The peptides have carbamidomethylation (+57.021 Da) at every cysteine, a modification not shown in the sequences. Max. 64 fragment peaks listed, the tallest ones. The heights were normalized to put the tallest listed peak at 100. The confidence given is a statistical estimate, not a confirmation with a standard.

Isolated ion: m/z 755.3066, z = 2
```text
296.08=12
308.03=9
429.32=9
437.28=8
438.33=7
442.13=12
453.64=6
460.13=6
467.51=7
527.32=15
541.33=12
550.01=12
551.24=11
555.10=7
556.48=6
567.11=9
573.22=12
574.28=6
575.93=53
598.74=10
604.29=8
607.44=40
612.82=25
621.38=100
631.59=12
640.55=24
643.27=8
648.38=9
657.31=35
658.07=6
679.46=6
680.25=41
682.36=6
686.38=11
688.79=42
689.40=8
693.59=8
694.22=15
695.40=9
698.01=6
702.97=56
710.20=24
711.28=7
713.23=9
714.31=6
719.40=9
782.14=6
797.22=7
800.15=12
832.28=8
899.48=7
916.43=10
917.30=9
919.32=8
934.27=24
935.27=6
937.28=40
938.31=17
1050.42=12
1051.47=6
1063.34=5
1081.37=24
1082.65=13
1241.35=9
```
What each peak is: 442.13 b4-H2O, 460.13 b4, 541.33 b9^2+, 555.10 b5-H2O, 573.22 b5, 574.28 b5 iso1, 575.93 y4, 621.38 b10^2+, 682.36 a6, 688.79 y11-H2O^2+, 698.01 y11^2+, 702.97 b11^2+, 710.20 b6, 711.28 b6 iso1, 713.23 y5, 782.14 y6-H2O, 797.22 b7, 800.15 y6, 916.43 b8-H2O, 919.32 y7-H2O, 934.27 b8, 935.27 b8 iso1, 937.28 y7, 938.31 y7 iso1, 1050.42 y8, 1051.47 y8 iso1, 1063.34 b9-H2O, 1081.37 b9, 1241.35 b10
Best hit: DDTQIHSHFCYS, confident, 99%
Calculated monoisotopic mass: 1508.5990 Da | Intensity explained: 55% | Backbone bonds with an ion: 9 of 11 | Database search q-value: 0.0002

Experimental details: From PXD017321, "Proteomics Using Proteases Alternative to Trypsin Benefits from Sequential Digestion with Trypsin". Species of origin: Schizosaccharomyces pombe OY26. Conditions of this sample: strain: oy26; material: whole cell lysate; extract: in-gel digest with AspN. Enzymatic digestion was performed using Asp-N. Acquisition details: instrument LTQ Orbitrap Elite, fragmentation CID. Low-resolution MS/MS; allow 0.5 m/z on fragment masses.